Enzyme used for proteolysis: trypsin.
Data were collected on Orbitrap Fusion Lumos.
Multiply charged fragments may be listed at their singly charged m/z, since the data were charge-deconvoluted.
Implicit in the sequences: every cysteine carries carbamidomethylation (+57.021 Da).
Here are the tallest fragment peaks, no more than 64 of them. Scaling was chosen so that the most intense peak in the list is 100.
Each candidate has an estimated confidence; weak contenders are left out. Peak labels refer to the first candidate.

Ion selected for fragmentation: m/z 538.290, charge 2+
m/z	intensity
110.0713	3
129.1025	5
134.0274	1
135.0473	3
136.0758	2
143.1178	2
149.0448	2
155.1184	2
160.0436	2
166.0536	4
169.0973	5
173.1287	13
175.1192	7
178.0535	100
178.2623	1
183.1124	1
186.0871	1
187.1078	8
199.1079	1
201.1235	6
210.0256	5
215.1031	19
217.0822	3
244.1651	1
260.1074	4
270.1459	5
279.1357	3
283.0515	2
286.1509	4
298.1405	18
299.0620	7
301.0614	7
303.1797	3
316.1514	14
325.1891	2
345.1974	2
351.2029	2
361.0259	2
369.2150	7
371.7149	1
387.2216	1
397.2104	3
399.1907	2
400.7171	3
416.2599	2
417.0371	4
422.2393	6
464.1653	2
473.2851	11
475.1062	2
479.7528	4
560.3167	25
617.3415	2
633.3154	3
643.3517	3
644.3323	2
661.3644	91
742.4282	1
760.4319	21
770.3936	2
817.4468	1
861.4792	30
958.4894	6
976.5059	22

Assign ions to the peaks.
internal TV-CO 173.1287, y1+ 175.1192, internal TV-H2O 183.1124, a2+ 187.1078, internal TV 201.1235, b2+ 215.1031, internal DT 217.0822, y2-NH3+ 286.1509, b3-H2O+ 298.1405, y2+ 303.1797, b3+ 316.1514, y7-H2O++ 371.7149, b4-H2O+ 397.2104, y3+ 416.2599, y8-H2O++ 422.2393, y4+ 473.2851, y9-H2O++ 479.7528, y5+ 560.3167, y6-H2O+ 643.3517, y6-NH3+ 644.3323, y6+ 661.3644, y7-H2O+ 742.4282, y7+ 760.4319, y8+ 861.4792, y9-H2O+ 958.4894, y9+ 976.5059

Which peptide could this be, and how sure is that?
VDTVTSGIQR
Certainty: secure

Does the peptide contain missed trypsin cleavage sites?
Missed cleavages: none.

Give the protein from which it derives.
Shugoshin 2A (Sgo2a, Q7TSY8), residues 8 to 17.

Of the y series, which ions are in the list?
y1, y2, y3, y4, y5, y6, y7, y8 and y9.